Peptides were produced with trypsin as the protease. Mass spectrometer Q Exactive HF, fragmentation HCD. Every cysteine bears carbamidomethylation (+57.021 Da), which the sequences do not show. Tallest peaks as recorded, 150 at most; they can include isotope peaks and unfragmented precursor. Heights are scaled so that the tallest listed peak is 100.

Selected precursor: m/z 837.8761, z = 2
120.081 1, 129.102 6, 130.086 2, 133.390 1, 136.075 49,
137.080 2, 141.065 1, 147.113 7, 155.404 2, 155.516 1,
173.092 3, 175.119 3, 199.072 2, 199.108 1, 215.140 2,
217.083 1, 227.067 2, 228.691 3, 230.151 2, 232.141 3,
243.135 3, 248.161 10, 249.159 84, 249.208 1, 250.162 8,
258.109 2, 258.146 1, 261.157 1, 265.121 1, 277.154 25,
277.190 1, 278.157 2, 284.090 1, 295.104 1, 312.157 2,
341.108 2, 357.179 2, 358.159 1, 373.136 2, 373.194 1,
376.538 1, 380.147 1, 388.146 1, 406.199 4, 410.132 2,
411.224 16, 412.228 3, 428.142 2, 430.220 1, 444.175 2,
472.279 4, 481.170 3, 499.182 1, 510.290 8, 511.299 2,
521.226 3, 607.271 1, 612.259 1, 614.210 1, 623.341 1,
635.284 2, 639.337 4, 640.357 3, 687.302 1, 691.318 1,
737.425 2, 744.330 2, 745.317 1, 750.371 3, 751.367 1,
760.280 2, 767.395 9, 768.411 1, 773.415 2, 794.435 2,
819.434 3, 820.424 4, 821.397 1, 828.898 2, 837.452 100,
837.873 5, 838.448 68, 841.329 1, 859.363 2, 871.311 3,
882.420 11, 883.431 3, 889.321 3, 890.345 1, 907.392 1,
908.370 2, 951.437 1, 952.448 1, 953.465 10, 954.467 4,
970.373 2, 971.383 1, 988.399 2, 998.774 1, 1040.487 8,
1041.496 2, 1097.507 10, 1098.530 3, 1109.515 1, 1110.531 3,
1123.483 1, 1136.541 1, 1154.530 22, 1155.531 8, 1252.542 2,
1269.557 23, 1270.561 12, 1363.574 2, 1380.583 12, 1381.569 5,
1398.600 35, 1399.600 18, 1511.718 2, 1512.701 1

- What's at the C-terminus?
  Residue: lysine (K).

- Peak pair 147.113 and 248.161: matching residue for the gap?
  The gap amounts to 101.048; the matching residue is threonine (T) at residue mass 101.048.

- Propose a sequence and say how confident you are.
  1) YIEDGGSADQEVYTK (prob. 99%)

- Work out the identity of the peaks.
  147.113: y1, 248.161: y2, 411.224: y3, 510.290: y4, 639.337: y5, 767.395: y6, 882.420: y7, 953.465: y8, 1040.487: y9, 1097.507: y10, 1154.530: y11, 1269.557: y12, 635.284: y12^2+, 1398.600: y13, 277.154: b2, 406.199: b3, 521.226: b4, 908.370: b9, 129.102: y1-18, 130.086: y1-17, 230.151: y2-18, 750.371: y6-17, 1252.542: y12-17, 1380.583: y13-18, 1381.569: y13-17, 890.345: b9-18, 249.159: a2, 215.140: IE-28 internal, 243.135: IE internal, 258.109: QE internal, 265.121: YT internal, 357.179: QEV internal, 358.159: IED internal, 373.136: DQE internal, 444.175: ADQE internal, 136.075: immonium Y, 137.080: immonium Y iso1, 250.162: a2 iso1, 278.157: b2 iso1, 412.228: y3 iso1, 883.431: y7 iso1, 954.467: y8 iso1, 1041.496: y9 iso1, 1155.531: y11 iso1, 1270.561: y12 iso1, 1399.600: y13 iso1

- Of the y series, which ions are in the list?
  y1, y2, y3, y4, y5, y6, y7, y8, y9, y10, y11, y12 and y13.

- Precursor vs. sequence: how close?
  Calculation gives m/z 837.8783, hence an error of -2.6 ppm.